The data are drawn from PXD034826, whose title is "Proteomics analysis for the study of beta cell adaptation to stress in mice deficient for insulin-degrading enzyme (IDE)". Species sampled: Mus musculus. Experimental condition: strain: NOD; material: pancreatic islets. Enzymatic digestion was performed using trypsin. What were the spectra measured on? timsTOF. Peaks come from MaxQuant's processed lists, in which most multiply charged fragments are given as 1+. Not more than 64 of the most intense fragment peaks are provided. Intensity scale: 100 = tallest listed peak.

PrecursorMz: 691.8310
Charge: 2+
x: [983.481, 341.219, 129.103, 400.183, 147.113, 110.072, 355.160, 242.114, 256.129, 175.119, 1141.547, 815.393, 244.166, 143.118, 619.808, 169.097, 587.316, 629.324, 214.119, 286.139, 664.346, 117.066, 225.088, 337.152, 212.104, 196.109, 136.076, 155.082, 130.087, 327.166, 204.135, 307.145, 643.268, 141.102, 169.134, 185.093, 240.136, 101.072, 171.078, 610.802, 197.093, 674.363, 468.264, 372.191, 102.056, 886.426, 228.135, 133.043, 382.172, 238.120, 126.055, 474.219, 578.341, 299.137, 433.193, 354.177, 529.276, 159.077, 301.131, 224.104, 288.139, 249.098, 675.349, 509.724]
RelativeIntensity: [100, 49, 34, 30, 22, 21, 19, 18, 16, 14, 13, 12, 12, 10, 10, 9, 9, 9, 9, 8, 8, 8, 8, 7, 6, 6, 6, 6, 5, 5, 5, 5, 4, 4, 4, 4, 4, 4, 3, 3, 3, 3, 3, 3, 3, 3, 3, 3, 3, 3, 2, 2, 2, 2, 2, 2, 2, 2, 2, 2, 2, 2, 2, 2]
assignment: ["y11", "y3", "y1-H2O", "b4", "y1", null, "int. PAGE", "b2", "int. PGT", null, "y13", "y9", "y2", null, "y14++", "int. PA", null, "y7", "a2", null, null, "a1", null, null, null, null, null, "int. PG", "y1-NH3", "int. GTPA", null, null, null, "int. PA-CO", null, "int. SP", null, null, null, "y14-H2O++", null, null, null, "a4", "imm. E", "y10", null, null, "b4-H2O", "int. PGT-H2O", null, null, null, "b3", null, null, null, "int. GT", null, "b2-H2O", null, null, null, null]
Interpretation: [Carbamidomethyl]-SPGTPAGEGSGSPPK
ID confidence: 85%
Alternatives: none close
Chemical formula: C57H91N17O23
Calculated mass: 1381.6474 Da
Share of listed intensity explained: 71%
Cleavages seen: 10 of 14
Protein match: Alpha-adducin (Add1, Q9QYC0)
Residues: 355-369
Measured neutral mass: 1381.647 Da